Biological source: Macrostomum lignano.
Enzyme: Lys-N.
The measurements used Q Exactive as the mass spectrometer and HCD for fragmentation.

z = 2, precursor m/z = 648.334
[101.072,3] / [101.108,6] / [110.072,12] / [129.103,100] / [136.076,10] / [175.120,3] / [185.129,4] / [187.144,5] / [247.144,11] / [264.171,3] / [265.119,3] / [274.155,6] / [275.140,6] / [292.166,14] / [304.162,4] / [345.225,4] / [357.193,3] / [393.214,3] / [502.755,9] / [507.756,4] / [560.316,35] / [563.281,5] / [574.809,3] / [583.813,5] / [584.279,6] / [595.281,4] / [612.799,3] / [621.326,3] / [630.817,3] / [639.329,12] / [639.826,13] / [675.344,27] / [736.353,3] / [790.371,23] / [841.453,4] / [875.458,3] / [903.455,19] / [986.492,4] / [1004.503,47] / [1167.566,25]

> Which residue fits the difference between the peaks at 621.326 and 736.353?
Observed 115.027, residue mass 115.027, matched to aspartate (D).

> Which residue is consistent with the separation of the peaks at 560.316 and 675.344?
The gap equals 115.028 and corresponds to aspartate (D), which has a residue mass of 115.027.

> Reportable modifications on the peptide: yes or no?
None.

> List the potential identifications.
KYTLDDGAKRE [confident]

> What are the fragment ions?
a1+ = 101.11, imm. Y = 136.08, a2+ = 264.17, int YT = 265.12, b2-H2O+ = 274.16, b2-NH3+ = 275.14, b2+ = 292.17, y2+ = 304.16, b3+ = 393.21, y9++ = 502.76, y5+ = 560.32, b10++ = 574.81, b5+ = 621.33, p-H2O++ = 639.33, p-NH3++ = 639.83, y6+ = 675.34, b6+ = 736.35, y7+ = 790.37, y8+ = 903.46, y9-H2O+ = 986.49, y9+ = 1004.50, y10+ = 1167.57

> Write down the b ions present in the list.
b2, b3, b5, b6 and b10.

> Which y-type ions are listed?
y2, y5, y6, y7, y8, y9 and y10.

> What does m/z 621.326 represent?
The peak at m/z 621.326 belongs to b5+, i.e. the first 5 residues (KYTLD), charge 1+.